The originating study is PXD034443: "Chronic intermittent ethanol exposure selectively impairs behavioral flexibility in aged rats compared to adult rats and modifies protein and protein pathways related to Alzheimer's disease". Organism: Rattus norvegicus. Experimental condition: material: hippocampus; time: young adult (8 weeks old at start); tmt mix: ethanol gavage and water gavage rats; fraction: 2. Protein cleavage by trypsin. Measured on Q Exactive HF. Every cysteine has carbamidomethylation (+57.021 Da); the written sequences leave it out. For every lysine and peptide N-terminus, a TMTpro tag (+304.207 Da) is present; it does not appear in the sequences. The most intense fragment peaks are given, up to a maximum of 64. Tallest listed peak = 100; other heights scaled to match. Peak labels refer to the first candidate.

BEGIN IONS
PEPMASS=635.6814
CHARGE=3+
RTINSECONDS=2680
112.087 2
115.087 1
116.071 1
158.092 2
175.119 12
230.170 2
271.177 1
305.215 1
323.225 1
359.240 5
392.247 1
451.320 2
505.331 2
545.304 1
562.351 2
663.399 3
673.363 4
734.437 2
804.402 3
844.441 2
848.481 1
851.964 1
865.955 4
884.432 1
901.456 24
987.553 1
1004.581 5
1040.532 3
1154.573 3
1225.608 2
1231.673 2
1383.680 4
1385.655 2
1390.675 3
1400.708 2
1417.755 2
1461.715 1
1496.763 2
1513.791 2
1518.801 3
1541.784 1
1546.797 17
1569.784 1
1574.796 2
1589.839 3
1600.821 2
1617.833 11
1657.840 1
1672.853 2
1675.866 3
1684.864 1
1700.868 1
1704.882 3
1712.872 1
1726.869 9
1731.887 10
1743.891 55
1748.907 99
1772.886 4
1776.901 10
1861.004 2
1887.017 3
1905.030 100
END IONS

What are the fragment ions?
{"175.119": "y1 +R", "359.240": "y3 +AL", "545.304": "y5 +GE", "673.363": "y7 +GA", "804.402": "y8 +M", "901.456": "y9 +P", "1400.708": "y14", "1513.791": "y15 +I", "392.247": "b1 +S", "505.331": "b2 +I", "562.351": "b3 +G", "663.399": "b4 +T", "734.437": "b5 +A", "848.481": "b6 +N", "1004.581": "b7 +R", "1417.755": "b12", "1546.797": "b13 +E", "1617.833": "b14 +A", "865.955": "b15^2 +L", "158.092": "y1-NH3", "271.177": "y2-NH3", "884.432": "y9-NH3", "1040.532": "y10-NH3", "1154.573": "y11-NH3", "1225.608": "y12-NH3", "1383.680": "y14-NH3", "1496.763": "y15-NH3", "987.553": "b7-NH3", "1600.821": "b14-NH3", "1518.801": "a13", "1589.839": "a14", "1905.030": "prec", "112.087": "imm. R-NH3", "305.215": "tag ion"}

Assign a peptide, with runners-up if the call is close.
{"SIGTANRPMGAGEALR": "99%"}

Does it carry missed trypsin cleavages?
No site was missed.